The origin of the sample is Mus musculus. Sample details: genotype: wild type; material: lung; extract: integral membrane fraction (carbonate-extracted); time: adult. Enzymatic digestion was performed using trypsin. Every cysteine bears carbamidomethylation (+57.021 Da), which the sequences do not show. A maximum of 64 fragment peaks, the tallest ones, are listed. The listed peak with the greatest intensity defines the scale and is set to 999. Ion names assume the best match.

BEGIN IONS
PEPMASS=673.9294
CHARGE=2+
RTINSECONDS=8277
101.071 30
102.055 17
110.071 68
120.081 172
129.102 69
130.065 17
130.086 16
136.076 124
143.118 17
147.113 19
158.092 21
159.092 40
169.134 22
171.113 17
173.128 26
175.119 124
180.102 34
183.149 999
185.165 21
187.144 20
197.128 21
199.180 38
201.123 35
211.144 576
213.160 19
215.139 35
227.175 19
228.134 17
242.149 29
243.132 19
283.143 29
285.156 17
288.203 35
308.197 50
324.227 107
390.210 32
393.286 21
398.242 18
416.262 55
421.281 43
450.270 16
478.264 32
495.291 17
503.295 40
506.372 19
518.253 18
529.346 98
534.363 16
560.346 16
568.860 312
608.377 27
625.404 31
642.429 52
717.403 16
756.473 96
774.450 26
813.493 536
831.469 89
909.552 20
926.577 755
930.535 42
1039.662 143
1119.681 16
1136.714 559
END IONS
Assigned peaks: 175.119 y1 +R; 288.203 y2 +L; 416.262 y3 +Q; 529.346 y4 +L; 642.429 y5 +L; 756.473 y6 +N; 813.493 y7 +G; 926.577 y8 +L; 1039.662 y9 +I; 1136.714 y10 +P; 568.860 y10++; 625.404 y11++ +L; 211.144 b2 +PL; 308.197 b3 +P; 421.281 b4 +I; 534.363 b5 +L; 158.092 y1-NH3; 909.552 y8-NH3; 1119.681 y10-NH3; 560.346 y10-NH3++; 183.149 a2; 393.286 a4; 506.372 a5; 143.118 LG-CO internal; 171.113 LG internal; 199.180 IL-CO internal; 227.175 IL internal; 228.134 NL internal; 242.149 LQ internal; 285.156 LGN internal; 324.227 LPI internal; 398.242 ILGN internal; 495.291 PILGN internal; 608.377 PILGNL internal; 101.071 imm. Q
Candidate sequences:
* PLPILGNLLQLR [75%]
* PLPLLGNLLQLR [20%]